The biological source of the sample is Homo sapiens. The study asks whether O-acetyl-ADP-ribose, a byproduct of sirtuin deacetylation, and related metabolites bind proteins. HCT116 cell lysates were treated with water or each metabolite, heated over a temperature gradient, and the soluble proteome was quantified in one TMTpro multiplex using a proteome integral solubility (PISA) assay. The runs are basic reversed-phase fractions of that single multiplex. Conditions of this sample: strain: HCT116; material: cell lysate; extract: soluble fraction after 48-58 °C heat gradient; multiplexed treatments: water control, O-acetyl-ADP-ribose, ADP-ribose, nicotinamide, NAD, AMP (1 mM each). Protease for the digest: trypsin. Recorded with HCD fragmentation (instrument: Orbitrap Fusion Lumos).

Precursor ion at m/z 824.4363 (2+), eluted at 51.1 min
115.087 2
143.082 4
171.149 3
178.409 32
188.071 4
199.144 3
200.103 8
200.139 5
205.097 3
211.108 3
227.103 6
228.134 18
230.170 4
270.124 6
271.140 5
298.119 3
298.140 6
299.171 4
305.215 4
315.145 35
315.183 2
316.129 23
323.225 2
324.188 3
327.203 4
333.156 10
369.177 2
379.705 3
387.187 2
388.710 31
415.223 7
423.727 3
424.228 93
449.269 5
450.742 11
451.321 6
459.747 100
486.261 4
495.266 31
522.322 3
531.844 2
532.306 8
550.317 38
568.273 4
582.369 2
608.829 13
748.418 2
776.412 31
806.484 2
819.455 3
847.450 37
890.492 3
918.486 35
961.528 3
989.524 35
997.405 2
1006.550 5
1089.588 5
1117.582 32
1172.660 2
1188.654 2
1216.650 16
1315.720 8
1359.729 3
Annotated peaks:
- y1 +W, 205.097
- y2 +Q, 333.156
- b2 +[TMTpro]-GS, 449.269
- b3 +T, 550.317
- b5 +PE, 776.412
- b6 +A, 847.450
- b7 +A, 918.486
- b8 +A, 989.524
- b9 +Q, 1117.582
- b10 +V, 1216.650
- b11 +V, 1315.720
- y2-H2O, 315.145
- y2-NH3, 316.129
- b3-H2O, 532.306
- a3, 522.322
- a5, 748.418
- a6, 819.455
- a7, 890.492
- a8, 961.528
- a9, 1089.588
- a10, 1188.654
- int. AAQ, 271.140
- int. PEA, 298.140
- int. AQV, 299.171
- int. QVV, 327.203
- int. PEAA, 369.177
- int. PEAAAQ, 568.273
- intact tag, 305.215
Interpretation: [TMTpro]-GSTPEAAAQVVQW
Estimated confidence: high
Modifications: a TMTpro tag on the N-terminus
Elemental formula: C67[13C]7H115N17[15N]2O23
Precursor error: -0.5 ppm
Backbone bonds with an ion: 10 of 12
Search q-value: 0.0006
Species: Homo sapiens
Observed mass: 1646.858 Da
Cleavage: one end was not made by the enzyme